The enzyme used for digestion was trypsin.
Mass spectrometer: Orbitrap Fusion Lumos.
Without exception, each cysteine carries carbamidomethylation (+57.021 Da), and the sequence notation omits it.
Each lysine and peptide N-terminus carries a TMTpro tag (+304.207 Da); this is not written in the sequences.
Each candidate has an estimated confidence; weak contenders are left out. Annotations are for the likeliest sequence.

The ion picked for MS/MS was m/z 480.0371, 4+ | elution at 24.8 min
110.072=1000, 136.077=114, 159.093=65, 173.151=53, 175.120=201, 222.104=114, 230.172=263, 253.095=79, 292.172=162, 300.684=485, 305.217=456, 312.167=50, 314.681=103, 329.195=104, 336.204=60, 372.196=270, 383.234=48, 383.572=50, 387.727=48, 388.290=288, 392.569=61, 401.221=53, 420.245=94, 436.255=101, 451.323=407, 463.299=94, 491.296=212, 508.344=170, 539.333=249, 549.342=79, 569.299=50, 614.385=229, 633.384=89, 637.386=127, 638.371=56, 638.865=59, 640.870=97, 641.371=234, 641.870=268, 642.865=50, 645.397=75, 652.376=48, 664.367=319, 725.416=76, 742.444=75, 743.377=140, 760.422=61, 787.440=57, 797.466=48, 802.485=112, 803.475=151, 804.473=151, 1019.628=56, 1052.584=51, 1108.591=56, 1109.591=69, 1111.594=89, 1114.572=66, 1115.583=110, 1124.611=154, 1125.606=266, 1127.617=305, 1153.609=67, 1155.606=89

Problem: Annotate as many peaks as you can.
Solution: 451.323 (y1 +K); 614.385 (y2 +Y); 742.444 (y3 +Q); 645.397 (y5^2 +DK); 491.296 (b1 +W); 314.681 (b2^2 +H); 743.377 (b3 +D); 372.196 (b3^2); 392.569 (b4^3 +K); 652.376 (b5^2 +Q); 725.416 (y3-NH3); 463.299 (a1); 110.072 (imm H); 136.077 (imm Y); 159.093 (imm W); 305.217 (tag ion)

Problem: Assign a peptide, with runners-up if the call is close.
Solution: WHDKQYK - 0.99

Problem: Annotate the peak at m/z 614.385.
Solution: m/z: 614.385 | Ion: y2 | Description: the last 2 residues (YK), charge 1+

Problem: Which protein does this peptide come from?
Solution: Small ribosomal subunit protein uS12 (Rps23, P62267), residues 22 to 28.

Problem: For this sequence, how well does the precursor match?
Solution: Calculated m/z: 480.0345; error: +5.4 ppm.

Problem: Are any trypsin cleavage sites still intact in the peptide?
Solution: 1, after K4.